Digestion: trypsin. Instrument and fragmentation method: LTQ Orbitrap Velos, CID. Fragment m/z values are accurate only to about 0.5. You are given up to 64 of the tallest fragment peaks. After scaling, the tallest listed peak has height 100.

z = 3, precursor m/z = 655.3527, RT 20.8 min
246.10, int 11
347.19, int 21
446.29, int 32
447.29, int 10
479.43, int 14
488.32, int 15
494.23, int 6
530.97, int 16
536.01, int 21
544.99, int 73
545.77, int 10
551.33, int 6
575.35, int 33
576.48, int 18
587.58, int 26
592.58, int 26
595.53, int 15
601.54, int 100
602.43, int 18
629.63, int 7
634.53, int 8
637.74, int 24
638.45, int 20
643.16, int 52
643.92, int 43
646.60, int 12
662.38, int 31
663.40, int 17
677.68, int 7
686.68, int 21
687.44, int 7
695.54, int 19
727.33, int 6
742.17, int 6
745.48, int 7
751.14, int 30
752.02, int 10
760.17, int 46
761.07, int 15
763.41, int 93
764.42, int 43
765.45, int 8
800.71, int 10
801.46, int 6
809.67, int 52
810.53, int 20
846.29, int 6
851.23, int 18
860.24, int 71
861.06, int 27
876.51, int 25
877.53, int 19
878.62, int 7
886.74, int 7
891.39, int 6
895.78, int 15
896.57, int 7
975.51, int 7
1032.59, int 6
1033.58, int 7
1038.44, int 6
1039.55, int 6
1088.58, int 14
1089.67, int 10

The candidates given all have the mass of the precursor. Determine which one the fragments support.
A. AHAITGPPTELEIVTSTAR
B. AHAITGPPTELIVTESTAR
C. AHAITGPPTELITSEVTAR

Option C: AHAITGPPTELITSEVTAR.

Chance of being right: 0.99
Explained peaks: 601.54: b12 2+ | 763.41: y7 | 544.99: b11 2+ | 860.24: b17 2+ | 809.67: b16 2+ | 760.17: b15 2+ | 764.42: y7 13C | 575.35: y5 | 446.29: y4 | 662.38: y6 | 751.14: b15-H2O 2+ | 592.58: b12-H2O 2+ | 876.51: y8 | 536.01: b11-H2O 2+ | 347.19: y3 | 695.54: b14 2+ | 663.40: y6 13C | 488.32: b10 2+ | 895.78: b18 2+ | 479.43: b10-H2O 2+ | 1088.58: b11 | 246.10: y2 | 1089.67: b11 13C | 447.29: y4 13C | 975.51: b10 | 551.33: b6 | 494.23: b5